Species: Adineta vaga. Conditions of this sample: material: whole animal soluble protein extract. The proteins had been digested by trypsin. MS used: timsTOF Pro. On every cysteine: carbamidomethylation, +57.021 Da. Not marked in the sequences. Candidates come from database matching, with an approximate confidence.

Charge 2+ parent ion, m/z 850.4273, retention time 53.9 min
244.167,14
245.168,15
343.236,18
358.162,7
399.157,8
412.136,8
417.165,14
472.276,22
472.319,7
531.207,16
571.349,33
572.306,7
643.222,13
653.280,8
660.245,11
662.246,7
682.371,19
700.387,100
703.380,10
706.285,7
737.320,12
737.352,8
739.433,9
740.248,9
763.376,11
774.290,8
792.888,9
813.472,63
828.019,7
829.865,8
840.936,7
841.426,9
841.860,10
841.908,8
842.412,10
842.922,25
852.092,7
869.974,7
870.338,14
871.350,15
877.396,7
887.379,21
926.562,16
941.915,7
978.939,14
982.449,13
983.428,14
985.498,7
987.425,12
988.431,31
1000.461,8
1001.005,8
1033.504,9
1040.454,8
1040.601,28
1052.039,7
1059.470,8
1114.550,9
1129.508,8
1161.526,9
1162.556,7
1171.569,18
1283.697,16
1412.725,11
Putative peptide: ASEENENLIEVEVPK
Conf.: 0.99
PTMs: none | Calculated monoisotopic mass: 1698.8312 Da | Matched intensity: 58% | Termini: one end was not made by the enzyme | Order taken from the database: A1-E3, P14-K15
Peak labels:
244.167	y2
343.236	y3
358.162	int. EVE
399.157	b4-H2O
417.165	b4
472.276	y4
531.207	b5
571.349	y5
643.222	b6-NH3
660.245	b6
682.371	y6-H2O
700.387	y6
774.290	b7
813.472	y7
841.426	precursor-H2O++
841.908	precursor-NH3++
842.412	precursor-NH3++ iso1
870.338	b8-NH3
887.379	b8
926.562	y8
982.449	b9-H2O
983.428	b9-NH3
1000.461	b9
1040.601	y9
1129.508	b10
1283.697	y11
1412.725	y12